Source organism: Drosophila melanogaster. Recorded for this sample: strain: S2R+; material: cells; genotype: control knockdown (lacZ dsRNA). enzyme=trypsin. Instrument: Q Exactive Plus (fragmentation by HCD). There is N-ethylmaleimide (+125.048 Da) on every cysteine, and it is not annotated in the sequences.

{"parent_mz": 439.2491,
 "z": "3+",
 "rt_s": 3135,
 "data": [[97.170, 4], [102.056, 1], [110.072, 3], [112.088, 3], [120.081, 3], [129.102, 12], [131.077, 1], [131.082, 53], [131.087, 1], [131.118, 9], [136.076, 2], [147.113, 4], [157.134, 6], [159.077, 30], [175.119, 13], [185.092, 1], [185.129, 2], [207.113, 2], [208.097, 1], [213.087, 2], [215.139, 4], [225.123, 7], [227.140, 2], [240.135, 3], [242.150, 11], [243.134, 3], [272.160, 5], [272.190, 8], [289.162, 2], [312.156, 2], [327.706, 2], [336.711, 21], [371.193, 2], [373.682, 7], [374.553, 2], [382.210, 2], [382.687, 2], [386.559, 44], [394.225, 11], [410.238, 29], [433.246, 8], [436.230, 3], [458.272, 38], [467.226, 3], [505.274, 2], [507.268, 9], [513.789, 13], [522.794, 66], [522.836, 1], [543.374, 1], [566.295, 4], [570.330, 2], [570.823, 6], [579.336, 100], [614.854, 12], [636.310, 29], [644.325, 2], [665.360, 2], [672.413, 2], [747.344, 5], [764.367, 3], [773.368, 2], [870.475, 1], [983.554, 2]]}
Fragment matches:
y1 +R 175.119
y4 +LVR 543.374
y4(2+) 272.190
y5 +E 672.413
y5(2+) 336.711
y6(2+) +D 394.225
y7(2+) +K 458.272
y8(2+) +E 522.794
y9(2+) +L 579.336
y9(3+) 386.559
y10(2+) +A 614.854
y10(3+) 410.238
b2 +SA 159.077
b3 +L 272.160
b6 +EKD 644.325
b7 +E 773.368
y5-18(2+) 327.706
y8-18(2+) 513.789
y9-18(2+) 570.330
y9-17(2+) 570.823
a2 131.082
prec-18(3+) 433.246
internal-AL-28 157.134
internal-AL 185.129
internal-LE-28 215.139
internal-LE-18 225.123
internal-LE 243.134
immonium E 102.056
immonium R-17 112.088
Interpretation: SALEKDELVRR
Est. probability: 0.99
Mods: none
Molecular formula: C55H98N18O19
Precursor error: -0.1 ppm
Share of listed intensity explained: 77%
Bond coverage: 8 of 10
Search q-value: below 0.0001
Order not fixed by the main ion series: L8-R10